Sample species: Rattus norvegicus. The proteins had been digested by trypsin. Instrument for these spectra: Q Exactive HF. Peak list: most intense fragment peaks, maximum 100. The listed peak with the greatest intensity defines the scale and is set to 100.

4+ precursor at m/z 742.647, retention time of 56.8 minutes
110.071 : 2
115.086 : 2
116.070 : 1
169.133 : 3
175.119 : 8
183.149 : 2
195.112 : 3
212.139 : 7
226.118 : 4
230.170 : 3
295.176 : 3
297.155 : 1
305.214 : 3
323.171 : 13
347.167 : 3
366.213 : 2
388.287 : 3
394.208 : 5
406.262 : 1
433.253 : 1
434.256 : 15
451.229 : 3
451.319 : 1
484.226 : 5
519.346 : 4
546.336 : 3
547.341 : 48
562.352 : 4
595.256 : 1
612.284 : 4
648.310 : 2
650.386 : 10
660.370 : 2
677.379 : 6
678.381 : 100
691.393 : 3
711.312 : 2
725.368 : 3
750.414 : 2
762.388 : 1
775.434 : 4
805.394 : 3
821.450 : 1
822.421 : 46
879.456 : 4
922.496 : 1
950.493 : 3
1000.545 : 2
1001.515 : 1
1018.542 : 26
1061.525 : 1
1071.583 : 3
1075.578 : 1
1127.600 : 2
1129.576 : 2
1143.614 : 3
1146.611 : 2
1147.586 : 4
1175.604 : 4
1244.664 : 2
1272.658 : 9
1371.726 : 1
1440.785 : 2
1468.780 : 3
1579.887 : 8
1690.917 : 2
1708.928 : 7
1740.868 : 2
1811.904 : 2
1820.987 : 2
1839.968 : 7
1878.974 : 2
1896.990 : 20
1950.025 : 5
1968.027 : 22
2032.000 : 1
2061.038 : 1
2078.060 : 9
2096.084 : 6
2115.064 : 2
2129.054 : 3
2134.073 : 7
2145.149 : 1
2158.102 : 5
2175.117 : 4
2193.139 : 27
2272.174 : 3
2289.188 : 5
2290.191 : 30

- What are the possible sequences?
  [+304.2071]-ELMPPQAGMEK[+304.2071]EPVPLQHGDR - 99%

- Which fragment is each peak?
  678.381  b3+
547.341  b2+
822.421  y7+
2290.191  y18+
2193.139  y17+
1018.542  y9+
1968.027  y15+
1896.990  y14+
434.256  b1+
323.171  internal-PPQ
650.386  a3+
2078.060  y16-H2O+
175.119  y1+
1579.887  y11+
1708.928  y12+
1839.968  y13+
2096.084  y16+
394.208  internal-PPQA
1950.025  b12+
484.226  y4+
1147.586  y10+
775.434  b4+
612.284  y5+
519.346  a2+
2175.117  y17-H2O+
562.352  internal-EK[+304.2071]
226.118  internal-PQ
451.229  internal-PPQAG
1071.583  b7+
2272.174  y18-H2O+
691.393  internal-EK[+304.2071]E
305.214  whole tag
805.394  y7-NH3+
195.112  internal-PP
347.167  y3+
725.368  y6+
1000.545  b6+
750.414  internal-GMEK[+304.2071]
648.310  internal-PLQHGD
1690.917  y12-H2O+
1878.974  y14-H2O+
660.370  b3-H2O+
1820.987  b11+
110.071  imm(H)
1129.576  y10-H2O+
297.155  internal-PQA
595.256  y5-NH3+
406.262  a1+
1001.515  y9-NH3+